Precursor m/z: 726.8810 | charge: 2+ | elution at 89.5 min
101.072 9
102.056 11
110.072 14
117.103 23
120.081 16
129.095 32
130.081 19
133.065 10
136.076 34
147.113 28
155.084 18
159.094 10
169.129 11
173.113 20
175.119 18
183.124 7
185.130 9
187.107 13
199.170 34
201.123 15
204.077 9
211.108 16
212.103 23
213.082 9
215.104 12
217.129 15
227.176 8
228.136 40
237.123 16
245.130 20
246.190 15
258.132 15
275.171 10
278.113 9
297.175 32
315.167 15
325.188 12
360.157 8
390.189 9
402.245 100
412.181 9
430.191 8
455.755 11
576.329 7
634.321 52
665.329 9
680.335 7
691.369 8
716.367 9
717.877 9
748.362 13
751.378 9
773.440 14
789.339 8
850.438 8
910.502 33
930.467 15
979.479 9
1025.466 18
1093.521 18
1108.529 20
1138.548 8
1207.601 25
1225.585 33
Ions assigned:
- 102.056: E immonium
- 110.072: H immonium
- 147.113: y1
- 155.084: b2-H2O
- 412.181: b5-H2O
- 430.191: b5
- 455.755: y8++
- 576.329: y11++
- 680.335: b7
- 691.369: y13++
- 717.877: p-H2O++
- 751.378: b8
- 773.440: y7
- 850.438: b9
- 910.502: y8
- 979.479: b10
- 1108.529: b11
- 1207.601: b12
Candidate sequences:
1) ATEGAIHAVEEVVK | 90%
Mods: none
Calculated mass: 1451.7620 Da
Share of listed intensity explained: 23%
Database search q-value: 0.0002
Protein: Protein FAM25A (FAM25A, B3EWG3)
Position in protein: 20-33
Organism: Homo sapiens
Measured neutral mass: 1451.747 Da

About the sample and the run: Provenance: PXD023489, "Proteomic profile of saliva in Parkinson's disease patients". Derived from Homo sapiens. Sample conditions: material: saliva. Proteins were proteolysed with trypsin. Which instrument? Q Exactive.